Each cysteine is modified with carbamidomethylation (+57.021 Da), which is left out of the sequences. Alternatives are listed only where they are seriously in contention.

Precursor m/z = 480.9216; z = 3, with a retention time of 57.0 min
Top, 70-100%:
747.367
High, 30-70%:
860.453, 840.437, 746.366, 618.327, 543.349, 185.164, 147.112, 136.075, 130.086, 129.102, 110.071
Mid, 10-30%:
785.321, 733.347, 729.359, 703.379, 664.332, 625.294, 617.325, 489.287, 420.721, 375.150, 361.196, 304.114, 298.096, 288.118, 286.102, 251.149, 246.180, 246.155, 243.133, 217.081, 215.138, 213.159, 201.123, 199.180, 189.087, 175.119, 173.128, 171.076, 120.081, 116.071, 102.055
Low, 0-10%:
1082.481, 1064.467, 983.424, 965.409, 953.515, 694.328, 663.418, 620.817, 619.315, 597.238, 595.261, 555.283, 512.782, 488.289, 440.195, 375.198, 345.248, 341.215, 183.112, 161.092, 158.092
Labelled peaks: {"y1 +K": 147.112, "y2 +V": 246.180, "y3 +V": 345.248, "y3(2+)": 173.128, "y5 +PT": 543.349, "y6 +C": 703.379, "y7 +H": 840.437, "y7(2+)": 420.721, "y8 +L": 953.515, "y9(2+) +A": 512.782, "y11(2+) +TD": 620.817, "y12(2+) +S": 664.332, "b2 +IS": 201.123, "y1-18": 129.102, "y1-17": 130.086, "y4-17(2+)": 215.138, "b2-18": 183.112, "internal STD-18": 286.102, "internal TDA": 288.118, "internal STD": 304.114, "internal STDA": 375.150, "imm(H)": 110.071}
Proposed peptide: ISTDALHCPTVVK
How sure: near certain
Not ruled out: none found
Mods: only the fixed ones
Mass error: -0.9 ppm
Backbone bonds with an ion: 10 of 12
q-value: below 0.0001
Neutral mass: 1439.743 Da

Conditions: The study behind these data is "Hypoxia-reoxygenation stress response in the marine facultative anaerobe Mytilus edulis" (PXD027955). Taxonomy: Mytilus edulis. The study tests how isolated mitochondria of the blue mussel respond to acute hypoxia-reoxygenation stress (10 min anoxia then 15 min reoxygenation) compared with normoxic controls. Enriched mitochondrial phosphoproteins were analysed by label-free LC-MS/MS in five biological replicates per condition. Cleaved with trypsin. The instrument used was Q Exactive.